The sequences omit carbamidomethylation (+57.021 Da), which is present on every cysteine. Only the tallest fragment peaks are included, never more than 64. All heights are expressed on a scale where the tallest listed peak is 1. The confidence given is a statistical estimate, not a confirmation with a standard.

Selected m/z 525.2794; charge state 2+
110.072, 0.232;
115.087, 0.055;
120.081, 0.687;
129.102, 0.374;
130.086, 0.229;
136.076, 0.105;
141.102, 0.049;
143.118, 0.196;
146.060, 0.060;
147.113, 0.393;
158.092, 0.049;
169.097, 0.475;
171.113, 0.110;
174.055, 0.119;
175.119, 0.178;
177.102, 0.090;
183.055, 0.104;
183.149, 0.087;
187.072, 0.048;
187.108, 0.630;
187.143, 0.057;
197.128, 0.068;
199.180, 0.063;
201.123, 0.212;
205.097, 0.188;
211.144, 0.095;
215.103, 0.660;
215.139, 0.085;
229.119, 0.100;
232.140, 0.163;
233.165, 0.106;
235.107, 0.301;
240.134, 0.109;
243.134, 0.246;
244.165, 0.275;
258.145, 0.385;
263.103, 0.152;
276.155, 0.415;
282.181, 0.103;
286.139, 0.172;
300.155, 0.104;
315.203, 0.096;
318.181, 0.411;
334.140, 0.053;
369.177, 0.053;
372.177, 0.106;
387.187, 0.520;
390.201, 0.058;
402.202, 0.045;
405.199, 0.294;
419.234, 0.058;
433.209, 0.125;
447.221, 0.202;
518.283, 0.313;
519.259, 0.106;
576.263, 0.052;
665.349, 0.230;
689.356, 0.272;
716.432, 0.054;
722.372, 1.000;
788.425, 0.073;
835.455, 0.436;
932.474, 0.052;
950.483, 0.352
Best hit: VDIGFLEEK (weak, 50%) / VDLGFLEEK (weak, 50%)
I/L variants: identical fragment masses.
Neutral mass: 1048.544 Da
Ions assigned for the first candidate: {"120.081": "F immonium", "129.102": "y(1)-18", "130.086": "y(1)-17", "143.118": "int(IG-28)", "147.113": "y(1)", "171.113": "int(IG)", "177.102": "int(GF-28)", "187.108": "a(2)", "201.123": "int(DI-28)", "205.097": "int(GF)", "215.103": "b(2)", "215.139": "int(LE-28)", "229.119": "int(DI)", "243.134": "int(LE)", "258.145": "y(2)-18", "276.155": "y(2)", "286.139": "int(DIG)", "318.181": "int(IGF)", "372.177": "int(LEE)", "387.187": "y(3)-18", "390.201": "int(FLE)", "405.199": "y(3)", "433.209": "int(DIGF)", "447.221": "int(GFLE)", "518.283": "y(4)", "665.349": "y(5)", "722.372": "y(6)", "835.455": "y(7)", "932.474": "y(8)-18", "950.483": "y(8)"}

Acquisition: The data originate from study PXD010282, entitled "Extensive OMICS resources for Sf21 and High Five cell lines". The study covers Spodoptera frugiperda and Trichoplusia ni. Proteolysis: trypsin. Fragment peaks have been charge-reduced to 1+ wherever their charge could be determined.